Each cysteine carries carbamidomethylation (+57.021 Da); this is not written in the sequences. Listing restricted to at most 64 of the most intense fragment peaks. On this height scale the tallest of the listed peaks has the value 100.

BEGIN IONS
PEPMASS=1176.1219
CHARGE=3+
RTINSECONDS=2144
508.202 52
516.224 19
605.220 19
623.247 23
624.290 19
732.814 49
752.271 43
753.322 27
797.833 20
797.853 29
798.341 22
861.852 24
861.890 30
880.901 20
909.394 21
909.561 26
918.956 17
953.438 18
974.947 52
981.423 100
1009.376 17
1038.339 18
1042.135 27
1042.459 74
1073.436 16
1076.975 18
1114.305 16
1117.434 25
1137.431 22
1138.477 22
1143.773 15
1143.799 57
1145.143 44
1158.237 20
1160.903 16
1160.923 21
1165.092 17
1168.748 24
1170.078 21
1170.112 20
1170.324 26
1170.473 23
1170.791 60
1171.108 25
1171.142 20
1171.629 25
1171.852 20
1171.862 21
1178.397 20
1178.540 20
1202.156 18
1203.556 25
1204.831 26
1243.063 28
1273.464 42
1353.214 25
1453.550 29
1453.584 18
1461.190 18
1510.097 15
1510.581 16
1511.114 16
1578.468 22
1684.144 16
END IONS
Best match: GSAPHSESDLPEQEEEILGS[+79.9663]DDDEQEDPNDY (0.90)
Modifications: phosphorylation on S20; Mass error: +1.8 ppm; Explained intensity: 27%; Backbone bonds with an ion: 8 of 30; Protein: SRSF protein kinase 1 (SRPK1, Q96SB4); Termini: one end was not made by the enzyme; Order not fixed by the main ion series: G1-S8, D9-L10, P11-E14, G19-D23, E24-Q25, E26-D27, P28-Y31
Identified fragments:
y4: 508.202
y5-H2O: 605.220
b14++: 732.814
y6: 752.271
b8: 753.322
b16++: 861.852
b17-H2O++: 909.394
b18++: 974.947
b10: 981.423
y8: 1009.376
parent-H2O+++: 1170.112
b27++: 1510.097
y13: 1578.468

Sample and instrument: Material from Homo sapiens was analysed. Protease used: trypsin.